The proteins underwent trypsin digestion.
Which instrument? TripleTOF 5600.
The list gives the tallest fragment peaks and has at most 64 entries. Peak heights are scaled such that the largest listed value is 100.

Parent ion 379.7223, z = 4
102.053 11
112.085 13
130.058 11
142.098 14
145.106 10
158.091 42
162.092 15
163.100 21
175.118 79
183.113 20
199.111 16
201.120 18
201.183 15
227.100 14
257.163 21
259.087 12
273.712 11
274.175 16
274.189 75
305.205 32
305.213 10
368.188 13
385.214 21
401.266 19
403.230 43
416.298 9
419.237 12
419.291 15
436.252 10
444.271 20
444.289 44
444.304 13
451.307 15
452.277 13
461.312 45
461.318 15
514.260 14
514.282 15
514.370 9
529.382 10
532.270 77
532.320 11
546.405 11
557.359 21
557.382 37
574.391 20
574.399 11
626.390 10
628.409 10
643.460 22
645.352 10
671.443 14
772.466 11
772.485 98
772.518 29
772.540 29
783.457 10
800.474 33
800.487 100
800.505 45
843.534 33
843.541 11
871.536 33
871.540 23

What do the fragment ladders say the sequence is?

Neutral precursor mass: 1514.860 Da, from m/z 379.7223 at charge 4+.

From a start of water plus a proton (19.018), the y ions read from the C-terminal end:
y1 175.118: +156.100 = R
y2 274.189: +99.071 = V
y3 403.230: +129.041 = E
y4 532.270: +129.040 = E
y5 645.352: +113.082 = L/I
Intact peptide (MH+) less the final y ion: 870.52 = a gap, not read here

b ladder as read from the N-terminus, with a proton (1.007) as the base:
b1 461.312: +460.305 = R with the terminal +304.21
b2 574.399: +113.087 = L/I
b3 671.443: +97.044 = P
b4 800.487: +129.044 = E
b5 871.536: +71.049 = A

Sequence matched: [+304.2054]-RLPEAIEEVR (theoretical mass 1514.872 Da). The ladders do not distinguish L from I.

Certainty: 0.99
Peaks accounted for: 158.091 y1-NH3; 175.118 y1; 227.100 int. PE; 257.163 y2-NH3; 274.189 y2; 305.213 whole tag; 385.214 y3-H2O; 403.230 y3; 461.312 b1; 514.260 y4-H2O; 532.270 y4; 546.405 a2; 557.382 b2-NH3; 574.399 b2; 643.460 a3; 645.352 y5; 671.443 b3; 783.457 b4-NH3; 800.487 b4; 843.534 a5; 871.536 b5